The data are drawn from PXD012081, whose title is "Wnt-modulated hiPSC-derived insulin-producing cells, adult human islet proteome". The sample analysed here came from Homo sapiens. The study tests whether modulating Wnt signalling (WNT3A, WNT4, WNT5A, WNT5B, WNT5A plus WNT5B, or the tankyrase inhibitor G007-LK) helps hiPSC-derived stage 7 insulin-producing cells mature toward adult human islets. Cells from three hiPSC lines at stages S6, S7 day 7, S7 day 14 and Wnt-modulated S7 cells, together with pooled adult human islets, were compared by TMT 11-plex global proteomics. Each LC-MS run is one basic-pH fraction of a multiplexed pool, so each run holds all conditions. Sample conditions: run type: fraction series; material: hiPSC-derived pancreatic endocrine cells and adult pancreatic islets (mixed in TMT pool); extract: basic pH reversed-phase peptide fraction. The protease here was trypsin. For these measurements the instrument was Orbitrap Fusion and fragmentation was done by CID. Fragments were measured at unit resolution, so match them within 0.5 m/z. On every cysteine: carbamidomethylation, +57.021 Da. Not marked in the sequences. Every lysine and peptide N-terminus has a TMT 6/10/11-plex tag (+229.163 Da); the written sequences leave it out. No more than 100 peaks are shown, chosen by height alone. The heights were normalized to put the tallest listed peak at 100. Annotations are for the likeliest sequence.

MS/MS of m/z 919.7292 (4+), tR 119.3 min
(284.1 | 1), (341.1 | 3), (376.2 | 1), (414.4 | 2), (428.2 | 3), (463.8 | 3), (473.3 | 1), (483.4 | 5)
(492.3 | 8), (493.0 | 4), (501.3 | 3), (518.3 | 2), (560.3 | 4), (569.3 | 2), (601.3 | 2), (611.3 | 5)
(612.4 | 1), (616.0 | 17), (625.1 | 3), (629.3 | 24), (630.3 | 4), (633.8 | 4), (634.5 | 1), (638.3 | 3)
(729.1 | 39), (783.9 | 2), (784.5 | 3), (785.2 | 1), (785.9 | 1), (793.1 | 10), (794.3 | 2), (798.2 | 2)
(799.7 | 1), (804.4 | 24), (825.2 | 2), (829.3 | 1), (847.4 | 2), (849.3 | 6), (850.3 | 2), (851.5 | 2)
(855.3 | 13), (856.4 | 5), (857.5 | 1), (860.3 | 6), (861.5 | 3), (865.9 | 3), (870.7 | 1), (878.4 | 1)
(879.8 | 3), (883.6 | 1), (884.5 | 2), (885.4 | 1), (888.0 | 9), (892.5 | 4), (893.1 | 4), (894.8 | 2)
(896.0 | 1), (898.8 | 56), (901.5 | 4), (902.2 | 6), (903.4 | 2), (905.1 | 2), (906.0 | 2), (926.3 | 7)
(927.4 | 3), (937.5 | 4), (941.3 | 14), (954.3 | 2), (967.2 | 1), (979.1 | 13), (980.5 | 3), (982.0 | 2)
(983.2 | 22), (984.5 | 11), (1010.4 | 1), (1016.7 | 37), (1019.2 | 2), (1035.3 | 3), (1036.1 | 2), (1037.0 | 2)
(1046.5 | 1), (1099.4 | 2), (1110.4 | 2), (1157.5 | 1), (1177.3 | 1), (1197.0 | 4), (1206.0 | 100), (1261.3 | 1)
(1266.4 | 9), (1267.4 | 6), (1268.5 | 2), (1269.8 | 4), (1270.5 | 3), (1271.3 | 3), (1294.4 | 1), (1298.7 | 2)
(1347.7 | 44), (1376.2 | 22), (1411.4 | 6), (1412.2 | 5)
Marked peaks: 616.0 y13++, 729.1 y15++, 793.1 y16++, 849.3 y17++, 979.1 y20++, 1099.4 y22++, 1206.0 y24++, 1298.7 y26++, 898.8 y27+++, 1376.2 y28++, 941.3 y29+++, 1016.7 y31+++, 501.3 b3, 629.3 b4, 855.3 b6, 926.3 b7, 983.2 b8, 1266.4 b11, 611.3 b4-H2O, 804.4 y24+++ or b14++, 612.4 b4-H2O isotope, 630.3 b4 isotope, 856.4 b6 isotope, 927.4 b7 isotope, 1267.4 b11 isotope
What it could be:
1. ALSQPEAGPGEPDQLTASLQPEPPAPARPSAGGPR 99%
Mods: only the fixed ones; Chemical formula: C156[13C]4H256N45[15N]O53; Calculated mass: 3674.8855 Da; Explained intensity: 65%; Organism: Homo sapiens; Observed mass: 3674.888 Da; Residues the ladder does not order: A1-S3, P5-E6, G10-E11, P12-D13, Q14-L15, T16-S18, P21-E22, P23-R35